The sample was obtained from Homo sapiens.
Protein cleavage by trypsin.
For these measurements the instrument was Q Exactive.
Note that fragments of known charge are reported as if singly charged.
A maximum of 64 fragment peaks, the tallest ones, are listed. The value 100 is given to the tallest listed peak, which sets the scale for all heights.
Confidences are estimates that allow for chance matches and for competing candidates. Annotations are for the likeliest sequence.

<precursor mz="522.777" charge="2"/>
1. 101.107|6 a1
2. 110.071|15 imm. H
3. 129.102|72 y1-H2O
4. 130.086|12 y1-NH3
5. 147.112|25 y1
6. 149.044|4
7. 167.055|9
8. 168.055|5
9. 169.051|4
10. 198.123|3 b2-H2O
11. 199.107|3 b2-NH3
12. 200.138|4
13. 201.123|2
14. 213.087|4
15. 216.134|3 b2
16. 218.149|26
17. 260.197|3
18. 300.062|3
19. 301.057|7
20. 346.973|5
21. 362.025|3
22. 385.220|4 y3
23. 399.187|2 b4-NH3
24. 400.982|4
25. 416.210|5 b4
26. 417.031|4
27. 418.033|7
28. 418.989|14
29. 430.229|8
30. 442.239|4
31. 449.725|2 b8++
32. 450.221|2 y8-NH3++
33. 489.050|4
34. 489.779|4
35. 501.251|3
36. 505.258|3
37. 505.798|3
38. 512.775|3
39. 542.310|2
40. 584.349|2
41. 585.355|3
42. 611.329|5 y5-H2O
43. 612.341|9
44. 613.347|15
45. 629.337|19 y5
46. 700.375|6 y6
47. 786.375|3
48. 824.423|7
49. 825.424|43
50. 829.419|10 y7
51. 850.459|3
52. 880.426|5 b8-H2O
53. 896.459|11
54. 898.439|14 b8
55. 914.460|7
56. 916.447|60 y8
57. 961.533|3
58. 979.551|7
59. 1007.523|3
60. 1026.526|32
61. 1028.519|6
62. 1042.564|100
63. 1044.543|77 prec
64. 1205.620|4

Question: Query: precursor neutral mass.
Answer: It comes to 1043.539 Da, via (m/z − 1.00728) × 2.

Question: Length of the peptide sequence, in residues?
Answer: It contains 9 residues.

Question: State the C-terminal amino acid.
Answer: Lysine (K).

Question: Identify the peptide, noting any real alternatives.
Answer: KSEAPFTHK (near certain, 99%)

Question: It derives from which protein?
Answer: Nexilin (NEXN, Q0ZGT2), residues 502 to 510.